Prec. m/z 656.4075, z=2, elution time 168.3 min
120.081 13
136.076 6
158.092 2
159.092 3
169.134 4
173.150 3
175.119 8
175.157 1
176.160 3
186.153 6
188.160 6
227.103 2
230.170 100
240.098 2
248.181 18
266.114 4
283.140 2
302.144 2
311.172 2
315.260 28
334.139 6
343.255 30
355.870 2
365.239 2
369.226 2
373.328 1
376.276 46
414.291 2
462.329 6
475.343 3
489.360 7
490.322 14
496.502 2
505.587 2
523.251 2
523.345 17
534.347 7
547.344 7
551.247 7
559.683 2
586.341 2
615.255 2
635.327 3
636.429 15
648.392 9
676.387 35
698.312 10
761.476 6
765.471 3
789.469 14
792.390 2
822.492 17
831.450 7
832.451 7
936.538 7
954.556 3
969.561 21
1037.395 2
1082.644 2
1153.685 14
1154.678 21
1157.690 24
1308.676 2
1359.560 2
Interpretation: (tmt)-LFGELFK(tmt) (prob. 0.99)
Mods: a TMT 6/10/11-plex tag on the N-terminus and a TMT 6/10/11-plex tag on K7 | Elemental formula: C59[13C]8H104N10[15N]2O14 | Monoisotopic mass: 1310.8004 Da | Mass error: +0.0 ppm | Bonds covered: 6 of 6 | From protein: R3H domain-containing protein 1 (R3HDM1, Q15032) | Residues: 1004-1010 | Protein's organism: Homo sapiens | Measured neutral mass: 1310.800 Da | Residues whose order the peaks leave open: none
Peak assignments:
376.276  y1
523.345  y2
636.429  y3
765.471  y4
822.492  y5
969.561  y6
343.255  b1
490.322  b2
547.344  b3
676.387  b4
789.469  b5
936.538  b6
315.260  a1
462.329  a2
648.392  a4
761.476  a5
334.139  int. FGE
120.081  immonium F
230.170  cleaved tag

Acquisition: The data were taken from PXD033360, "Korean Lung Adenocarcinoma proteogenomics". Species: Homo sapiens. Sample conditions: material: lung tissue; clinical group: never-smoker lung adenocarcinoma without EGFR or ALK alteration; extract: tryptic peptides, high-pH reversed-phase fraction, global proteome; fraction: 3. enzyme=trypsin. Instrument and fragmentation method: Q Exactive, HCD.